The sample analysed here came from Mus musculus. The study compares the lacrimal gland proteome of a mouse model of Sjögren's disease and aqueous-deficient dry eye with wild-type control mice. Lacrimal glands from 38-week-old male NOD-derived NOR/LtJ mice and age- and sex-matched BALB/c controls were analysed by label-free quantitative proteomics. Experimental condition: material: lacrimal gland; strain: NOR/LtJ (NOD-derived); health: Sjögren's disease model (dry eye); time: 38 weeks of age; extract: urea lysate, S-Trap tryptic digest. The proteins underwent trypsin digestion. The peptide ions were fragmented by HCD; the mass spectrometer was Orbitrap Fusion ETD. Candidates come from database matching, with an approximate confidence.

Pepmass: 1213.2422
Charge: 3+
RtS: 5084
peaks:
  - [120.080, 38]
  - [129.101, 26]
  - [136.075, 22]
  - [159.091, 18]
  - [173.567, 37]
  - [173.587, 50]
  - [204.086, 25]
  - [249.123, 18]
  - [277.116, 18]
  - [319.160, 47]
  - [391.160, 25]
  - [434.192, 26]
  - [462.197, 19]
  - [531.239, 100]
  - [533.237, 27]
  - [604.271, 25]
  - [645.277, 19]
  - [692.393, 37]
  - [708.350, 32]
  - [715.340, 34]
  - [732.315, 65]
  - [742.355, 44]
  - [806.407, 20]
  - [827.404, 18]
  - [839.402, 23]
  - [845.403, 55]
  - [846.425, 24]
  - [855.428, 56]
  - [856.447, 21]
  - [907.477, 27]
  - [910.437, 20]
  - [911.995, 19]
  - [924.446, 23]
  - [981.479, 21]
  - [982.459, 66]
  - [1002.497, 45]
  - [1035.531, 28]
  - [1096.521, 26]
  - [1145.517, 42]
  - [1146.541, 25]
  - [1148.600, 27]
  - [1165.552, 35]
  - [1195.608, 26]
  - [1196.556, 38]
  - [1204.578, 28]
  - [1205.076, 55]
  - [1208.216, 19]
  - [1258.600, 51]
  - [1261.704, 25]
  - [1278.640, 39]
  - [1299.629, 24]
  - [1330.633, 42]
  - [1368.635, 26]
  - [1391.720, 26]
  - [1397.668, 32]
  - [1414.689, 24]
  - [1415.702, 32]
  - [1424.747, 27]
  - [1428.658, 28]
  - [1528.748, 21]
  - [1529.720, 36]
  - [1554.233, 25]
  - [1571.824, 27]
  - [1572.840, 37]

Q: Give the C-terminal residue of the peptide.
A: Lysine (K)

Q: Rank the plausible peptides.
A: FENAAAGNKPEAVEVTFADFDGVLYHISNPN(+0.98)GDK 98%

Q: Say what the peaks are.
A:
imm. F	120.080
y1-H2O	129.101
imm. Y	136.075
a2	249.123
b2	277.116
y3	319.160
b3	391.160
y4	434.192
b4	462.197
y5	531.239
b5	533.237
b6	604.271
y6	645.277
y7	732.315
y8	845.403
y9	982.459
y20-H2O++	1096.521
y10	1145.517
y11	1258.600
b13	1299.629
y13-NH3	1397.668
y13	1414.689
y13 isotope	1415.702
b14	1428.658
y14	1529.720
b29++	1554.233